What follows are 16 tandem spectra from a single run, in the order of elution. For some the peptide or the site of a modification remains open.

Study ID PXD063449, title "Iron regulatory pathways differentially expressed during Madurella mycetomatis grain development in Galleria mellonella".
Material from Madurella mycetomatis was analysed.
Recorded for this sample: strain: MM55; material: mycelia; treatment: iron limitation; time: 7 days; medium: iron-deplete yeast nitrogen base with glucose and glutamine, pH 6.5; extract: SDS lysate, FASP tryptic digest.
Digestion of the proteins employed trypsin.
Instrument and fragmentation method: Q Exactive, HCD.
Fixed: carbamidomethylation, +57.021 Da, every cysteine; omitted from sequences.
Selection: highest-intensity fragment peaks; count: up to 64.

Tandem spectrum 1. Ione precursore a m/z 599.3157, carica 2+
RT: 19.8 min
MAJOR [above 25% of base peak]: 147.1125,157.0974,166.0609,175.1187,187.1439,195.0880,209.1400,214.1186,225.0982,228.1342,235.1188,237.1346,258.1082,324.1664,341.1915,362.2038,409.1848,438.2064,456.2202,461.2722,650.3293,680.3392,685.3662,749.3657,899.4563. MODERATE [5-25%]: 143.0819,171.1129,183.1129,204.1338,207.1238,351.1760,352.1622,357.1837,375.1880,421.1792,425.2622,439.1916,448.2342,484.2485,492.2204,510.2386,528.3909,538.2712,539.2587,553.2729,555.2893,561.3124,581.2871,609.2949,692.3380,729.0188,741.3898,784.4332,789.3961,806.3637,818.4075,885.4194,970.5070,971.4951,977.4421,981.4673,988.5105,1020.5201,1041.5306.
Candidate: GVAADVSHVNTK, confident, 99%
Molecular formula: C50H84N16O18
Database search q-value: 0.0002
Taxon: Madurella mycetomatis
Residues the ladder does not order: G1-V2, S7-H8, N10-T11
Labelled peaks:
147.1125: y1
362.2038: y3
461.2722: y4
685.3662: y6
784.4332: y7
899.4563: y8
970.5070: y9
1041.5306: y10
157.0974: b2
228.1342: b3
818.4075: b9-H2O
258.1082: internal AAD
324.1664: internal VSH
351.1760: internal HVN
438.2064: internal SHVN
439.1916: internal DVSH

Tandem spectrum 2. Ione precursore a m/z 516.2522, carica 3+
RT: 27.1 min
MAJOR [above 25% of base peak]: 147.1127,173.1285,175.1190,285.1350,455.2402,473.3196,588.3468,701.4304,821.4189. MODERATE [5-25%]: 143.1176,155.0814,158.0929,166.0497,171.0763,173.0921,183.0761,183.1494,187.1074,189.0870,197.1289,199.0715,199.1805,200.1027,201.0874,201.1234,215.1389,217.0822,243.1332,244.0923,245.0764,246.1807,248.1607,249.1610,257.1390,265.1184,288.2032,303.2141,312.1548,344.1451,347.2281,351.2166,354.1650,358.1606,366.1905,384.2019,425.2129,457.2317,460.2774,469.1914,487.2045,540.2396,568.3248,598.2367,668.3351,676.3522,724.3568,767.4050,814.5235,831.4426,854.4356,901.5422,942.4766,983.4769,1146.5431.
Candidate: SLAEYESVKDSYR, confident, 99%
Molecular formula: C67H103N17O25
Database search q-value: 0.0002
Residues the ladder does not order: S1-L2, A3-E4, S11-Y12
Labelled peaks:
175.1190: y1
425.2129: y3
540.2396: y4
668.3351: y5
767.4050: y6
384.2019: y6^2
854.4356: y7
983.4769: y8
1146.5431: y9
201.1234: b2
158.0929: y1-NH3
173.1285: a2

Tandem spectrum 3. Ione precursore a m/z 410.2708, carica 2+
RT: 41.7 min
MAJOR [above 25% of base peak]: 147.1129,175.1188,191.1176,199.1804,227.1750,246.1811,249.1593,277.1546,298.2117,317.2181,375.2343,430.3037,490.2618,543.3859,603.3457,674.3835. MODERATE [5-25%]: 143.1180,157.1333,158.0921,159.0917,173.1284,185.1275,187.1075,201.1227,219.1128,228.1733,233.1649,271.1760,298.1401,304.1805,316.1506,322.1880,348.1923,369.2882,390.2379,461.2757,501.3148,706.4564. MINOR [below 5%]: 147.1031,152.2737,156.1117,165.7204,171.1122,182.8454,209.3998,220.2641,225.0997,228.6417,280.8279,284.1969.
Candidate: LYIIAVK, confident, 99%
Molecular formula: C41H70N8O9
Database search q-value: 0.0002
Taxon: Madurella mycetomatis
Residues the ladder does not order: none
Labelled peaks:
147.1129: y1
246.1811: y2
317.2181: y3
430.3037: y4
543.3859: y5
706.4564: y6
277.1546: b2
390.2379: b3
249.1593: a2
284.1969: internal IAV
298.2117: internal IIA
461.2757: internal YIIA

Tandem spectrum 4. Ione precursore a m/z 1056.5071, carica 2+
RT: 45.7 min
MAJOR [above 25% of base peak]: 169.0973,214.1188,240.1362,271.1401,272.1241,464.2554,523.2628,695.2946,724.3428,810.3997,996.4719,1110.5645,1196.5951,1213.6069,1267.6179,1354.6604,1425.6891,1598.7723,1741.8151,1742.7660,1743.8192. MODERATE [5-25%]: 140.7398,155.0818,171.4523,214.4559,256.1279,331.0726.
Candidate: AAAGVGSGDASASLWSSATSTTR via the M+1 peak, fairly confident, 90%
Molecular formula: C86H139N27O35
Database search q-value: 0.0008
Taxon: Madurella mycetomatis
Residues the ladder does not order: G6-D9, S13-L14, S16-T19, S20-R23
Labelled peaks:
464.2554: y4
810.3997: y8
996.4719: y9
1196.5951: y11
1267.6179: y12
1354.6604: y13
1425.6891: y14
1741.8151: y18
214.1188: b3
271.1401: b4

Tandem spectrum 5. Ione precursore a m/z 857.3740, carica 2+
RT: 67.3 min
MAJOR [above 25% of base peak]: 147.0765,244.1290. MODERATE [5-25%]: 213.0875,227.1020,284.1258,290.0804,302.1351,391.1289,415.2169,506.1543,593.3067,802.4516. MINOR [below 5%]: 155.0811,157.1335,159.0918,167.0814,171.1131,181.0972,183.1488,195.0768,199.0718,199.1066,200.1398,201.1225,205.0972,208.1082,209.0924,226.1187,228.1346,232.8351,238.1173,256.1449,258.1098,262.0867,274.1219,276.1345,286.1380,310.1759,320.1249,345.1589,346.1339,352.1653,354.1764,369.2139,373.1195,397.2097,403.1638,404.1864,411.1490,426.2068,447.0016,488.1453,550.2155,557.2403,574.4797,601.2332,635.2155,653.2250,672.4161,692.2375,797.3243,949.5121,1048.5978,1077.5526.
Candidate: ETAICETDFGFAQPQ, fairly confident, 85%
Molecular formula: C74H108N18O27S
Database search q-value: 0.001
Taxon: Madurella mycetomatis
Residues the ladder does not order: E1-A3, C5-Q13
Labelled peaks:
147.0765: y1
244.1290: y2
302.1351: b3
415.2169: b4
226.1187: y2-H2O
227.1020: y2-NH3
354.1764: y3-H2O
426.2068: y4-NH3
213.0875: b2-H2O
284.1258: b3-H2O
397.2097: b4-H2O
557.2403: b5-H2O
205.0972: internal FG
262.0867: internal CE-CO
274.1219: internal IC
276.1345: internal GFA
290.0804: internal CE
320.1249: internal DFG
345.1589: internal AIC
352.1653: internal FGF
373.1195: internal CET-H2O
391.1289: internal CET
403.1638: internal ICE
506.1543: internal CETD

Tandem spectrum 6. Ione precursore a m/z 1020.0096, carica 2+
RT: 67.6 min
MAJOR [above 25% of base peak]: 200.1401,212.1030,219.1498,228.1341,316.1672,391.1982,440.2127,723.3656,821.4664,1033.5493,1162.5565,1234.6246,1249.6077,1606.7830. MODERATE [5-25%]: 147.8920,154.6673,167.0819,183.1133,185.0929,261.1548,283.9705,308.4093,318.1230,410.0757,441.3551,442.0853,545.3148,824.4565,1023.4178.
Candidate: NLYTQGISPNIDFSDLNK, fairly confident, 90%
Molecular formula: C90H139N23O31
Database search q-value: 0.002
Taxon: Madurella mycetomatis
Residues the ladder does not order: N1-L2, T4-I7, P9-D12, F13-L16, N17-K18
Labelled peaks:
261.1548: y2
723.3656: y6
1162.5565: y10
1249.6077: y11
228.1341: b2
391.1982: b3
200.1401: a2
440.2127: internal PNID

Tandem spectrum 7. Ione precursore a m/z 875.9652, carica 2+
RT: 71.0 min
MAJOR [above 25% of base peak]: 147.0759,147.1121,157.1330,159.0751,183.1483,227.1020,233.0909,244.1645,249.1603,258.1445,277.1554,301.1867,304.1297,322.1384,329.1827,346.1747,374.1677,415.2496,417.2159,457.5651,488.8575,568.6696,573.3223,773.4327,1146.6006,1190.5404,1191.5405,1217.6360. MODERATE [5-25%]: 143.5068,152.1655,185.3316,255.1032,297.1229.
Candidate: IYSAVAPEFSLLDTPK, fairly confident, 90%
Molecular formula: C82H127N17O25
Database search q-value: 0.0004
Taxon: Madurella mycetomatis
Residues the ladder does not order: I1-Y2, S3-V5, P7-F9, S10-L11, L12-T14
Labelled peaks:
147.1121: y1
244.1645: y2
573.3223: y5
773.4327: y7
1146.6006: y10
1217.6360: y11
277.1554: b2
346.1747: b3-H2O
417.2159: b4-H2O
249.1603: a2
258.1445: internal SAV
304.1297: internal YSA-H2O
322.1384: internal YSA
329.1827: internal SAVA
374.1677: internal PEF

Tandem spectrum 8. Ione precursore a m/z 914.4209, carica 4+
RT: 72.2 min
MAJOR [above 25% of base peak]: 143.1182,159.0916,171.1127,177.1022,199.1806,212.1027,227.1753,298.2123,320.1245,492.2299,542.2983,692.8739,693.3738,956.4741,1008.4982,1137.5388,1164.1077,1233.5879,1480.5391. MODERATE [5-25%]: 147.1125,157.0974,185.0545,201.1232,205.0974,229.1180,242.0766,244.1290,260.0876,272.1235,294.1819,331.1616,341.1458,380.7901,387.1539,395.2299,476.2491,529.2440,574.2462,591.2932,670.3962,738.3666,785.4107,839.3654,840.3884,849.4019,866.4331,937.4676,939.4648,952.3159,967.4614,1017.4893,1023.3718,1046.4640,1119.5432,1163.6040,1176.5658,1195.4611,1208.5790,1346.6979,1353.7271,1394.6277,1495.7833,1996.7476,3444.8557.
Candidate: GLLDSGVGVDDAAGPHDEEGDDWLGGYGNDKFTFK via the M+1 peak, fairly confident, 90%
Molecular formula: C160H229N41O58
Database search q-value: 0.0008
Taxon: Madurella mycetomatis
Residues the ladder does not order: G1-L2, L3-W23, G28-N29
Labelled peaks:
147.1125: y1
294.1819: y2
395.2299: y3
542.2983: y4
670.3962: y5
785.4107: y6
956.4741: y8
1119.5432: y9
1176.5658: y10
1233.5879: y11
1346.6979: y12
171.1127: b2
939.4648: y8-NH3
143.1182: a2
242.0766: internal DSG-H2O
244.1290: internal SGV
260.0876: internal DSG
272.1235: internal GVD
387.1539: internal GVDD
159.0916: imm W

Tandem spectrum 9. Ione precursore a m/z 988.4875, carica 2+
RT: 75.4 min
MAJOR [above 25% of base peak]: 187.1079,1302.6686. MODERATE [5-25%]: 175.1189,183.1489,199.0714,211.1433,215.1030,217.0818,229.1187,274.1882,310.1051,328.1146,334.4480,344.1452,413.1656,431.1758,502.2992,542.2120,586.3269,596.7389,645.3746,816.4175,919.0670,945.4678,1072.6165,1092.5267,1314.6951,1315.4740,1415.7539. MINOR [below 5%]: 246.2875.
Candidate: DVESELPLFEGQEVEVR via the M+1 peak, confident, 99%
Molecular formula: C86H135N21O32
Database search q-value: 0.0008
Taxon: Madurella mycetomatis
Residues the ladder does not order: D1-V2, P7-L8, G11-E13, V14-E15
Labelled peaks:
175.1189: y1
274.1882: y2
502.2992: y4
816.4175: y7
945.4678: y8
1092.5267: y9
1302.6686: y11
1415.7539: y12
215.1030: b2
344.1452: b3
431.1758: b4
413.1656: b4-H2O
542.2120: b5-H2O
187.1079: a2
183.1489: internal LP-CO
199.0714: internal ES-H2O
211.1433: internal LP
217.0818: internal ES
229.1187: internal VE

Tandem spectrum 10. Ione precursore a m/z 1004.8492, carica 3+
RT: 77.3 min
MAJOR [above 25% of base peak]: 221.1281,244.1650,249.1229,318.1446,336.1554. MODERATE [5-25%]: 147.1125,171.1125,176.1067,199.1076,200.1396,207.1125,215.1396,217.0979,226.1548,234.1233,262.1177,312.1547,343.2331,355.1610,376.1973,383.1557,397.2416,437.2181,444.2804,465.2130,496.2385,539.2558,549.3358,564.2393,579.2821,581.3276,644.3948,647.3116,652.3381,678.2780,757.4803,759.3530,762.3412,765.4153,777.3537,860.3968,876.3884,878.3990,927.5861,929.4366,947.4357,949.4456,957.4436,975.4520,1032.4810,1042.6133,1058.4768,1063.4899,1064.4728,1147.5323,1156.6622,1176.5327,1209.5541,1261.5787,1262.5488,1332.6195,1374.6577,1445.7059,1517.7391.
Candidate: TFSFPTPVDHDNVTANLNN[Deamidated]GILTVTVPK, fairly confident, 90%
Molecular formula: C135H210N34O44
Taxon: Madurella mycetomatis
Residues the ladder does not order: T1-F2, F4-L17, G20-I21, T23-V24
Labelled peaks:
147.1125: y1
244.1650: y2
343.2331: y3
444.2804: y4
644.3948: y6
757.4803: y7
927.5861: y9
1042.6133: y10
1156.6622: y11
249.1229: b2
336.1554: b3
226.1548: y2-H2O
318.1446: b3-H2O
465.2130: b4-H2O
221.1281: a2
171.1125: internal GI
199.1076: internal PT
215.1396: internal LT
312.1547: internal PVD
397.2416: internal VTVP
564.2393: internal PVDHD
647.3116: internal PTPVDH
678.2780: internal PVDHDN

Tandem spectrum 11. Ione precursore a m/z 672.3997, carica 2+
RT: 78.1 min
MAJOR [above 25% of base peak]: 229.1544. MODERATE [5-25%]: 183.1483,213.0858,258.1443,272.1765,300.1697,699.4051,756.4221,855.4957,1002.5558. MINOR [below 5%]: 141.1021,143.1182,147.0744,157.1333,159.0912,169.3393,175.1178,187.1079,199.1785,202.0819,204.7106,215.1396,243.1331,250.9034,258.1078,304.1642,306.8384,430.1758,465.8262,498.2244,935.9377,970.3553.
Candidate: KIQESLGVFLPL, leaning, 80%
Labelled peaks:
229.1544: y2
699.4051: b6
756.4221: b7
855.4957: b8
1002.5558: b9
258.1078: internal QE
258.1443: internal SLG
304.1642: internal GVF

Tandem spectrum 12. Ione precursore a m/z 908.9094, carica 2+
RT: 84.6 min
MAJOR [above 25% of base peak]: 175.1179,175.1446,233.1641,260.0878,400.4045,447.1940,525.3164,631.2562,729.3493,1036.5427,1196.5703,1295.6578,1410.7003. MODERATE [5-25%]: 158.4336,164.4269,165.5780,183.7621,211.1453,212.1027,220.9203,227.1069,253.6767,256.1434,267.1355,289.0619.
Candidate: DGSFDVCFENILTGSR, fairly confident, 90%
Molecular formula: C77H117N21O28S
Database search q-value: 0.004
Taxon: Madurella mycetomatis
Residues the ladder does not order: D1-S3, F4-D5, F8-S15
Labelled peaks:
175.1179: y1
1036.5427: y9
1196.5703: y10
1295.6578: y11
260.0878: b3

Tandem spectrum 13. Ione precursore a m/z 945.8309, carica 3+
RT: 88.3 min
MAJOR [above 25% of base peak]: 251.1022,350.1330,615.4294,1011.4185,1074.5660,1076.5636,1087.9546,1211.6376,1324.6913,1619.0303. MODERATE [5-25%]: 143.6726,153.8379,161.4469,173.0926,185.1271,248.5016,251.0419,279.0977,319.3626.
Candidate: DYATAINLYTQALALHPGNAVFLSNR via the M+2 peak, tentative, 60%
Labelled peaks:
1074.5660: y10
1211.6376: y11
1324.6913: y12
279.0977: b2
350.1330: b3
251.1022: a2
173.0926: internal AT
185.1271: internal AI

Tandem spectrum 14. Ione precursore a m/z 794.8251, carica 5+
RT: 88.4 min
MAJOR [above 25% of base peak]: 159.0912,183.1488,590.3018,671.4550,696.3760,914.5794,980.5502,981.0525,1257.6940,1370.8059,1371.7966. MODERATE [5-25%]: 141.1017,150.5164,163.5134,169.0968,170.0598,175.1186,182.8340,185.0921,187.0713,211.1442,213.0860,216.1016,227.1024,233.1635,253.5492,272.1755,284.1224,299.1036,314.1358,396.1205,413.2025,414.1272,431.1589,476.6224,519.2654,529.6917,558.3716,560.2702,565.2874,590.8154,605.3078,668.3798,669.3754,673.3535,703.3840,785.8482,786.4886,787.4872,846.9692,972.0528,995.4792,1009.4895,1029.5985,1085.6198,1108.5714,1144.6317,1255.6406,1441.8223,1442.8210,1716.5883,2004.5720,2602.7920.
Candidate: WLGPEIPSEVFIWEDPIPAVNHAIIDDKDIAALKR via the M+2 peak, confident, 99%
Molecular formula: C185H283N45O52
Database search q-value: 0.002
Taxon: Madurella mycetomatis
Residues the ladder does not order: W1-I6, P7-E9, I12-D15, P16-I17, P18-V20, N21-H22, A31-K34
Labelled peaks:
175.1186: y1
558.3716: y5
671.4550: y6
786.4886: y7
914.5794: y8
1029.5985: y9
1144.6317: y10
1257.6940: y11
1370.8059: y12
1441.8223: y13
846.9692: y15^2
980.5502: y18^2
1085.6198: y20^2
696.3760: b6
1009.4895: b9
1108.5714: b10
1255.6406: b11
972.0528: y18-NH3^2
565.2874: b5-H2O
272.1755: a2
668.3798: a6
141.1017: internal PA-CO
169.0968: internal PA
183.1488: internal IP-CO
185.0921: internal PS
211.1442: internal IP
213.0860: internal DP
227.1024: internal PE
284.1224: internal GPE
314.1358: internal PSE
413.2025: internal PSEV
431.1589: internal WED
519.2654: internal PAVNH
560.2702: internal PSEVF
590.3018: internal PAVNHA
673.3535: internal PSEVFI
159.0912: imm W
787.4872: y7 iso1
981.0525: y18^2 iso1
1442.8210: y13 iso1

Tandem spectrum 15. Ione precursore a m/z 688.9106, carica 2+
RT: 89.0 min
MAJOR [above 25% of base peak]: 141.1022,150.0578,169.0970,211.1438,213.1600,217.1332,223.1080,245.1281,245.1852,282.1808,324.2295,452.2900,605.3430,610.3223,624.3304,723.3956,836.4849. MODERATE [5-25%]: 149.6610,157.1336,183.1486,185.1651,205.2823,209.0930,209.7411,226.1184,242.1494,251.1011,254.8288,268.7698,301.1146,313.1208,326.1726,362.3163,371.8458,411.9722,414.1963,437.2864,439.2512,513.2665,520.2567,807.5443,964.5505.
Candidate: VLGQDPLIQPALL, confident, 99%
Molecular formula: C64H109N15O18
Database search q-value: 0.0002
Taxon: Madurella mycetomatis
Residues the ladder does not order: V1-L2, G3-D5, P10-A11
Labelled peaks:
245.1852: y2
213.1600: b2
513.2665: b5
610.3223: b6
723.3956: b7
836.4849: b8
964.5505: b9
185.1651: a2
282.1808: internal PAL
301.1146: internal GQD
324.2295: internal PLI
326.1726: internal DPL
414.1963: internal LGQD
452.2900: internal PLIQ

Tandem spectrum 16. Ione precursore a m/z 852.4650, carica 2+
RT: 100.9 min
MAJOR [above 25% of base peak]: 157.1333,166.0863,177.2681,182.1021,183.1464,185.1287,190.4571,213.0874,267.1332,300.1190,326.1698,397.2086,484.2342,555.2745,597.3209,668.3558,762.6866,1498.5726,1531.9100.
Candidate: AISPDLALTGNIISATF, fairly confident, 90%
Molecular formula: C77H126N18O25
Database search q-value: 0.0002
Taxon: Madurella mycetomatis
Residues the ladder does not order: A1-I2, S3-D5, L8-A15
Labelled peaks:
166.0863: y1
267.1332: y2
185.1287: b2
484.2342: b5
597.3209: b6
668.3558: b7
157.1333: a2
213.0874: internal PD
300.1190: internal SPD
326.1698: internal PDL
397.2086: internal PDLA